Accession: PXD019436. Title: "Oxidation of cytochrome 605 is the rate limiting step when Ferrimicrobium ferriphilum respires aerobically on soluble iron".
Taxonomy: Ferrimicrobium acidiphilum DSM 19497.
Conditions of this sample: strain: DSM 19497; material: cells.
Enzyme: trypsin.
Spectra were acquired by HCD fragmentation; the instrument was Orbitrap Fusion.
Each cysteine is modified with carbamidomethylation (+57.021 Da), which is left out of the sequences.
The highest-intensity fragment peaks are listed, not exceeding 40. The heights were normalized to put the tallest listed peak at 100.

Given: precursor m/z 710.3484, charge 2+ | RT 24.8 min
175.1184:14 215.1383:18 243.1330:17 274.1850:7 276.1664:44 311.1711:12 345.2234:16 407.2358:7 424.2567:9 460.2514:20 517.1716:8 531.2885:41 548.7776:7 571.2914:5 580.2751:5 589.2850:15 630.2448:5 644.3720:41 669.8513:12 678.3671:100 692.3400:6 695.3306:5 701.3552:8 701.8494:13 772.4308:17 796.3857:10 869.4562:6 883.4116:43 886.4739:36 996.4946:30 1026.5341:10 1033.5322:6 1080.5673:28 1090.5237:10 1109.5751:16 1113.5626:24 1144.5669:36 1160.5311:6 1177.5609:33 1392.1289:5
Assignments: 175.1184 (y1), 215.1383 (a2), 243.1330 (b2), 274.1850 (y2), 345.2234 (y3), 460.2514 (y4), 531.2885 (y5), 580.2751 (y11-18^2), 589.2850 (y11^2), 644.3720 (y6), 772.4308 (y7), 886.4739 (y8), 1026.5341 (y10-64), 1090.5237 (y10), 1113.5626 (y11-64), 1160.5311 (y11-17), 1177.5609 (y11)
Best match: LESGM(+15.99)NQLADAVR (confidence 0.99)
Modified residues: oxidation on M5 | Calculated mass: 1418.6824 Da | Precursor mass error: -0.1 ppm | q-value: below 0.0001 | Source protein: Chaperonin GroEL (groL2, A0A0D8FWT3) | Position in protein: 15-27 | Measured neutral mass: 1418.682 Da | Stretches of unproven order: L1-E2, G4-M5